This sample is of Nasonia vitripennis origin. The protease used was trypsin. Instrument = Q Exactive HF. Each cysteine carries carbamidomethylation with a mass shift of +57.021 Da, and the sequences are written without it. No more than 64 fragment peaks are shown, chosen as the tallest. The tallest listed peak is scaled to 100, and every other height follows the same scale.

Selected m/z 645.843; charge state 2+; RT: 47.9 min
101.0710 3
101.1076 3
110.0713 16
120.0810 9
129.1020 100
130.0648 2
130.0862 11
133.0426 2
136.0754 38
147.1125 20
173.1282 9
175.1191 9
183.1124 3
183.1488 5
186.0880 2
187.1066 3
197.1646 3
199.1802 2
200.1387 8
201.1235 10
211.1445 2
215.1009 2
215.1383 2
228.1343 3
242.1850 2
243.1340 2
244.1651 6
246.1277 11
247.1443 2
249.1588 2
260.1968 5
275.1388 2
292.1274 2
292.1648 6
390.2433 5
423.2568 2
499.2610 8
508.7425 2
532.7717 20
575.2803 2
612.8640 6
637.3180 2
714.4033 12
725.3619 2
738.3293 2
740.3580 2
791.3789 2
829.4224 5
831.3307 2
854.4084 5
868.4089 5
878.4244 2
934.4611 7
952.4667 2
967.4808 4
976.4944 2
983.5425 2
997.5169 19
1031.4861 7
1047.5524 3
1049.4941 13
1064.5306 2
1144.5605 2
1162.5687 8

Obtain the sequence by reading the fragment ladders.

The precursor at m/z 645.843, charge 2+, has a neutral mass of 1289.671 Da.

Start at 19.018 (water plus a proton) and follow the y series from the C-terminus:
y1 147.1125: +128.0947 = K
y2 260.1968: +113.0843 = L/I
y3 423.2568: +163.0600 = Y
y 934.4611: +511.2043 = residues left unassigned
y 1049.4941: +115.0330 = D
y 1162.5687: +113.0746 = L/I
Mass difference, last y ion to MH+: 128.11 = K

b series, reading in from the N-terminus, initial value a proton (1.007):
b2 242.1850: +241.1777 = a gap that fits K + L/I (order open)
b 740.3580: +498.1730 = residues left unassigned
b 868.4089: +128.0509 = Q
b 1031.4861: +163.0772 = Y
b 1144.5605: +113.0744 = L/I
The whole peptide (MH+ - H2O) lies 128.11 above the last b ion, matching K

The complement of y 934.4611 lies 383.13 from b 740.3580: residues left unassigned

Reading, N- to C-terminus: KLD<gap 383.13>QYLK (unresolved stretches are given as masses). Read L as L or I.

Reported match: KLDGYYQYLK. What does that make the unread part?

- GYY: calculated 383.148, observed 383.13
Calculated mass 1289.666 Da; observed 1289.671 Da.

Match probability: 99%
Identified fragments:
immonium Q	101.07
a1	101.11
y1-H2O	129.10
y1-NH3	130.09
immonium Y	136.08
y1	147.11
b2	242.19
y2	260.20
y3	423.26
prec-NH3^2	637.32
b6	740.36
b7	868.41
y7	934.46
b8	1031.49
y8	1049.49
b9	1144.56
y9	1162.57
Likely interfering peptide: YKPADPEDLLK/2 at m/z 644.84, with b2 292.16, b5 575.28, y6 714.40, y7 829.42, y9 997.52